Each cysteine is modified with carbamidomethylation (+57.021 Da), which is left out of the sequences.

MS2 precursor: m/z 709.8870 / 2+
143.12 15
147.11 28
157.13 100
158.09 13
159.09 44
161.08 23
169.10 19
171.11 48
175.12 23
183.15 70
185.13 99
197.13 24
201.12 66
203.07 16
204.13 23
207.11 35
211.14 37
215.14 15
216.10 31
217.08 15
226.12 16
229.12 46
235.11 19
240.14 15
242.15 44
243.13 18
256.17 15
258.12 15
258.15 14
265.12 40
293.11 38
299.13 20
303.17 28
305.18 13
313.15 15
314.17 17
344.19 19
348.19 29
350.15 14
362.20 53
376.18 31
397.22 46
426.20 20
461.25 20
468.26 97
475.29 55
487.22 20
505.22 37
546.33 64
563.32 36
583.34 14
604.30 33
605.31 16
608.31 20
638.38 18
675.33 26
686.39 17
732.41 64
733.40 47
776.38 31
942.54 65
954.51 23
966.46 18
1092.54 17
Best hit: IAYEPIWAIGTGK
Confidence: secure, 99%
Modifications: none
Precursor mass error: -0.8 ppm
Explained intensity: 42%
Bonds covered: 10 of 12
Identified fragments: 157.13 a_2 | 185.13 b_2 | 468.26 PIWA internal | 942.54 y_9 | 732.41 y_7 | 546.33 y_6 | 475.29 y_5 | 362.20 y_4 | 397.22 PIW internal | 159.09 imm. W | 242.15 AIG internal | 216.10 GTG internal | 348.19 b_3 | 147.11 y_1 | 204.13 y_2 | 344.19 y_4-H2O | 305.18 y_3

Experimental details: organism=Madurella mycetomatis. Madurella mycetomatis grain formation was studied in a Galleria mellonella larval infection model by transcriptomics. Experimental condition: strain: MM55; material: mycelia; treatment: iron limitation; time: 7 days; medium: iron-deplete yeast nitrogen base with glucose and glutamine, pH 6.5; extract: SDS lysate, FASP tryptic digest. The digestion used trypsin. Tandem mass spectra were obtained on Q Exactive by means of HCD fragmentation.